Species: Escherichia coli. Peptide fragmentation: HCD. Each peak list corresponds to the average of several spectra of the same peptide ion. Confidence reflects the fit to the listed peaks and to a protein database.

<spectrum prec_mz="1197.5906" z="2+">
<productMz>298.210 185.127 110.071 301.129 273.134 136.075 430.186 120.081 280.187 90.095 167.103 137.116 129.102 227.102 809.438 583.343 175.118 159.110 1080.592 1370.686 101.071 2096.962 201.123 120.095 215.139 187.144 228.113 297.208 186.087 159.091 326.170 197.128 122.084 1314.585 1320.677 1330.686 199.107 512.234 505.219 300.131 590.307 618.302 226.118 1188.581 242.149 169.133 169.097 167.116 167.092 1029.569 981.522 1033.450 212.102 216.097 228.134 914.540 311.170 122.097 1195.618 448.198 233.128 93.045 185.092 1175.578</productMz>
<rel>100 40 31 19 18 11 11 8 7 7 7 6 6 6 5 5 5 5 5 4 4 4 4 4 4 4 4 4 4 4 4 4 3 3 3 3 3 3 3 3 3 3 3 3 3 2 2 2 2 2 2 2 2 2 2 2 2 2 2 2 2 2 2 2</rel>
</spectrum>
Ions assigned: 185.127 (y1 +R[Label:13C(6)15N(4)]) | 298.210 (y2 +I) | 583.343 (y5 +VAD) | 809.438 (y7 +PE) | 981.522 (y9 +AT) | 1080.592 (y10 +V) | 1195.618 (y11 +D) | 301.129 (b2 +HY) | 448.198 (b3 +F) | 505.219 (b4 +G) | 618.302 (b5 +I) | 1033.450 (b8 +NWD) | 1314.585 (b10 +R[Label:13C(6)15N(4)]D) | 2096.962 (b18) | 167.116 (y1-H2O) | 430.186 (b3-H2O) | 273.134 (a2) | 590.307 (a5) | 1188.581 (parent-H2O^2) | 199.107 (internal-TP) | 227.102 (internal-PE) | 228.134 (internal-IN) | 326.170 (internal-PEV) | 512.234 (internal-PEVAD) | 110.071 (imm H) | 120.081 (imm F) | 136.075 (imm Y) | 159.091 (imm W)
Ranking:
1. HYFGINWDR[Label:13C(6)15N(4)]DVATPEVADIR[Label:13C(6)15N(4)] (very high)
Mods: a heavy SILAC label on R9 and a heavy SILAC label on R20; Formula: C95[13C]12H156N22[15N]8O32; Explained intensity: 70%; Bonds covered: 12 of 19; Source protein: Proline--tRNA ligase (proS, P16659); Protein's organism: Escherichia coli